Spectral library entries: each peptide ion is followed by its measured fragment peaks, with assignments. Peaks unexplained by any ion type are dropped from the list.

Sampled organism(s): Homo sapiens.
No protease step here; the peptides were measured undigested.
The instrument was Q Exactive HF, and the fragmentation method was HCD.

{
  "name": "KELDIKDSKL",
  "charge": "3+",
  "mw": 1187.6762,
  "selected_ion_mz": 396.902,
  "peak_mz": [84.045, 84.082, 86.097, 101.108, 102.056, 132.102, 240.135, 241.119, 242.187, 258.146, 260.198, 287.167, 295.680, 343.708, 347.230, 352.222, 357.212, 391.226, 444.246, 459.258, 462.257, 466.280, 469.231, 486.258, 521.797, 530.802, 572.343, 590.353],
  "RelativeIntensity": [3, 100, 73, 4, 4, 16, 5, 7, 2, 3, 4, 2, 6, 3, 6, 11, 2, 10, 2, 4, 10, 4, 10, 8, 2, 9, 3, 12],
  "ann": ["immonium E-18", "immonium K-17", "immonium L/I", "a_1", "immonium E", "y_1", "b_2-18", "b_2-17", "y_2-18", "b_2", "y_2", "y_5-17^2", "y_5^2", "y_6-17^2", "y_3", "y_6^2", "DIK internal", "prec-17^3", "y_4-18", "KDSK internal", "y_4", "y_8^2", "b_4-17", "b_4", "y_9-18^2", "y_9^2", "y_5-18", "y_5"]
}
Probability correct: 99%

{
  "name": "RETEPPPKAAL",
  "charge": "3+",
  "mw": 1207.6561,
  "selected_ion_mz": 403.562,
  "peak_mz": [84.045, 84.082, 86.097, 102.056, 112.088, 132.102, 195.114, 226.156, 249.620, 286.152, 297.193, 298.693, 323.209, 347.219, 359.205, 368.231, 369.190, 387.200, 465.284, 488.248, 494.767, 498.233, 499.325, 516.243, 596.378, 613.296, 693.432],
  "RelativeIntensity": [23, 37, 62, 29, 4, 30, 5, 25, 4, 11, 10, 15, 6, 20, 6, 10, 15, 27, 5, 27, 4, 4, 39, 100, 56, 17, 8],
  "ann": ["immonium E-18", "immonium K-17", "immonium L/I", "immonium E", "immonium R-17", "y_1", "PP internal", "PK internal", "b_4-18^2", "b_2", "PKA internal", "y_6^2", "PPK internal", "y_7^2", "a_3", "PKAA internal", "b_3-18", "b_3", "PPKAA internal", "a_4", "b_9-18^2", "b_4-18", "y_5", "b_4", "y_6", "b_5", "y_7"]
}
Probability correct: 99%

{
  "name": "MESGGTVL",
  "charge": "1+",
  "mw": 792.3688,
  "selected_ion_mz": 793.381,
  "peak_mz": [72.082, 86.097, 104.054, 198.088, 202.083, 216.099, 231.171, 233.096, 261.091, 303.131, 315.167, 348.124, 371.229, 462.167, 515.282, 545.204, 563.214, 644.273],
  "RelativeIntensity": [50, 14, 64, 19, 22, 16, 33, 39, 84, 57, 26, 38, 13, 14, 18, 100, 22, 35],
  "ann": ["immonium V", "immonium L/I", "immonium M", "GGT-18 internal", "SGG internal", "GGT internal", "y_2", "a_2", "b_2", "SGGT internal", "GGTV internal", "b_3", "y_4-18", "b_5", "y_6-18", "b_6-18", "b_6", "b_7-18"]
}
Probability correct: 95%